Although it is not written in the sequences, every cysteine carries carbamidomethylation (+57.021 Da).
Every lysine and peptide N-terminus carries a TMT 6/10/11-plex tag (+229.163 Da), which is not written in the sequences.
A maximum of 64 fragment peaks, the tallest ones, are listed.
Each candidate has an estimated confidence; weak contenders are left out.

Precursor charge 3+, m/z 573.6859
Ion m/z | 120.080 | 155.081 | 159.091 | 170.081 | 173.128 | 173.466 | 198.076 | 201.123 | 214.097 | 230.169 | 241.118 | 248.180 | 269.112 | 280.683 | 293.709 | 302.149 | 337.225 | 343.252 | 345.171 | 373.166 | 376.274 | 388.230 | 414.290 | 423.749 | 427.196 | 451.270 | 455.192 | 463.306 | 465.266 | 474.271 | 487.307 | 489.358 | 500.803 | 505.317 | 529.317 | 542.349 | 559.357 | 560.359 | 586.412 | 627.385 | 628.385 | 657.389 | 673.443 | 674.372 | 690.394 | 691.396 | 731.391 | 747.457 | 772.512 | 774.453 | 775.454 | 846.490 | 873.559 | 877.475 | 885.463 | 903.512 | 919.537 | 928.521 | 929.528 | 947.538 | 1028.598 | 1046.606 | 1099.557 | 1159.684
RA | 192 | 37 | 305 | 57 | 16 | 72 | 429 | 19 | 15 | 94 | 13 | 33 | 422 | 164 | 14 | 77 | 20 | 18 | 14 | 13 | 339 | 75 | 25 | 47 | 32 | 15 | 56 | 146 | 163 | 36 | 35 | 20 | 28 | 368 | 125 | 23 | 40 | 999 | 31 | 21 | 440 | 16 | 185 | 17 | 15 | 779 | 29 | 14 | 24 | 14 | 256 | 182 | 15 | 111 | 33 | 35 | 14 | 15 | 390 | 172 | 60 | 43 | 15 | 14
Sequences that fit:
1. IADVFATVLPSK - confident, 99%
Mods: only the fixed ones
Chemical formula: C75[13C]8H137N15[15N]2O21
Monoisotopic mass: 1718.0384 Da
Share of listed intensity explained: 53%
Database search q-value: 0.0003
From protein: Sacsin/Nov domain-containing protein (CTHT_0067550, G0SGU0)
Residues: 388-399
Precursor neutral mass: 1718.036 Da
Ions assigned: 376.274 (y1) | 463.306 (y2) | 560.359 (y3) | 280.683 (y3^2) | 673.443 (y4) | 337.225 (y4^2) | 772.512 (y5) | 873.559 (y6) | 343.252 (b1) | 414.290 (b2) | 529.317 (b3) | 628.385 (b4) | 775.454 (b5) | 846.490 (b6) | 947.538 (b7) | 1046.606 (b8) | 1159.684 (b9) | 542.349 (y3-18) | 929.528 (b7-18) | 1028.598 (b8-18) | 747.457 (a5) | 919.537 (a7) | 173.128 (TV-28 internal) | 201.123 (TV internal) | 120.080 (Imm-F) | 230.169 (whole tag)

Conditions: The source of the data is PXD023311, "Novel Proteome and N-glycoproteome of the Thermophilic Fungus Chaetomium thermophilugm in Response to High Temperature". The material is from Thermochaetoides thermophila. Sample details: strain: CGMCC 3.17990; material: mycelium; medium: CCM medium; time: 3 days growth; temperature: 30, 50 and 55 °C mixed in one TMT set; fraction: 8. Enzymatic digestion was performed using trypsin. Tandem mass spectra were obtained on Q Exactive Plus by means of HCD fragmentation.